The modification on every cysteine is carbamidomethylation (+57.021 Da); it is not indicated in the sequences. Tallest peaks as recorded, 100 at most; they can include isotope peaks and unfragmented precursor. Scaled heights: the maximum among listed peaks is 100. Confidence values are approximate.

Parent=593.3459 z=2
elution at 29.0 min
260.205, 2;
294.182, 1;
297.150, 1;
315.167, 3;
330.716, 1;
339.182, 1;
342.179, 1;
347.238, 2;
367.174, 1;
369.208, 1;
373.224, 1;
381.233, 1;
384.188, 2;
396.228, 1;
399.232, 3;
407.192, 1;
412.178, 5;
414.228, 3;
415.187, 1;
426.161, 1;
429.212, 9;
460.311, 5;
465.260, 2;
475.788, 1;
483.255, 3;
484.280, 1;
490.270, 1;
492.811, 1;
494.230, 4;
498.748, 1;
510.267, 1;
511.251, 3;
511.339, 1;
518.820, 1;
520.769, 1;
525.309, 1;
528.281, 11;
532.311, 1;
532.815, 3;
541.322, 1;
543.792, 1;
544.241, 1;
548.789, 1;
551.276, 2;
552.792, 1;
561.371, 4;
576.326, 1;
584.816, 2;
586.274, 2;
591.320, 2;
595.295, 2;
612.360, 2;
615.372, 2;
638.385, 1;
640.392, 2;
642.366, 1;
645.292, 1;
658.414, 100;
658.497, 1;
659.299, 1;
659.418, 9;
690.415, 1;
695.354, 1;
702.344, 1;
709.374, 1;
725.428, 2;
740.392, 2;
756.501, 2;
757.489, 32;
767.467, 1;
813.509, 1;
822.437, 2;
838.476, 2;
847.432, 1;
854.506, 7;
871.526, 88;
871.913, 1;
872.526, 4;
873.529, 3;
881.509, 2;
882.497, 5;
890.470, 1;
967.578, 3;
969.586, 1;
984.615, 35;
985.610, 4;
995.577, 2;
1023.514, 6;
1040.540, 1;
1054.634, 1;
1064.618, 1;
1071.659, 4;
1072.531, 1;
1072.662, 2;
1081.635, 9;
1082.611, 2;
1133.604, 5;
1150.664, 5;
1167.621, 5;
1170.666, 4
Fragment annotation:
347.238 → y3
460.311 → y4
561.371 → y5
658.414 → y6
757.489 → y7
871.526 → y8
984.615 → y9
492.811 → y9++
1071.659 → y10
315.167 → b3
429.212 → b4
528.281 → b5
640.392 → y6-H2O
854.506 → y8-NH3
967.578 → y9-NH3
1054.634 → y10-NH3
412.178 → b4-NH3
510.267 → b5-H2O
511.251 → b5-NH3
822.437 → b8-NH3
659.418 → y6 isotope
872.526 → y8 isotope
873.529 → y8 2nd isotope
985.610 → y9 isotope
1072.662 → y10 isotope
Match: NSLNVPTISIK - 0.99
Modified residues: none; Formula: C52H92N14O17; Calculated mass: 1184.6765 Da; Bond coverage: 8 of 10; Neutral mass: 1184.677 Da; Residues the ladder does not order: S9-K11

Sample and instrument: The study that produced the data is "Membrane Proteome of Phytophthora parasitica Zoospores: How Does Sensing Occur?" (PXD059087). Sample source (organism): Phytophthora nicotianae. Conditions of this sample: material: zoospore cell body membrane fraction; time: zoospore stage; medium: V8 liquid medium, then 2% water agar for 7 days, zoospores released in water; extract: membrane-enriched (Mem-PER), SDS-PAGE gel band in-gel tryptic digest. Enzyme: trypsin. Acquisition instrument: timsTOF Pro.